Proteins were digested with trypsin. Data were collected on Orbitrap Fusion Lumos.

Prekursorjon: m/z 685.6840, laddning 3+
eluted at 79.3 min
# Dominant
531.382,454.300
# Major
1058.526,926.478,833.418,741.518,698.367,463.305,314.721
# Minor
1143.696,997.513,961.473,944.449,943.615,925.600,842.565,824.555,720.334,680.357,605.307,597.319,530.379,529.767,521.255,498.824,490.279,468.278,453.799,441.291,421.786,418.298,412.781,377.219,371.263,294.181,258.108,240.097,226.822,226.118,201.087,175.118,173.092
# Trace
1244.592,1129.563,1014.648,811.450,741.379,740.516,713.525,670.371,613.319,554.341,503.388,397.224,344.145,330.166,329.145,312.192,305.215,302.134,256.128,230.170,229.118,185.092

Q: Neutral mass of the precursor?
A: 2054.030 Da, calculated as (m/z − 1.00728) × 3.

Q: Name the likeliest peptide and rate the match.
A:
* [TMTpro]-YETIDAPQIDDLMAR (99%)

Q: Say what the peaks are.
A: {"175.118": "y1+", "305.215": "intact tag", "330.166": "TID internal", "344.145": "IDD internal", "468.278": "b1+", "490.279": "y4+", "521.255": "y9-NH3++", "529.767": "y9++", "597.319": "b2+", "605.307": "y5+", "670.371": "a3+", "680.357": "b3-H2O+", "698.367": "b3+", "720.334": "y6+", "811.450": "b4+", "833.418": "y7+", "926.478": "b5+", "944.449": "y8-NH3+", "961.473": "y8+", "997.513": "b6+", "1058.526": "y9+", "1129.563": "y10+", "1244.592": "y11+"}

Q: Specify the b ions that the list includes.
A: b1, b2, b3, b4, b5 and b6.

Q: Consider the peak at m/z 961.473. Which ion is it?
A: The peak at m/z 961.473 is y8+: the last 8 residues (QIDDLMAR), charge 1+.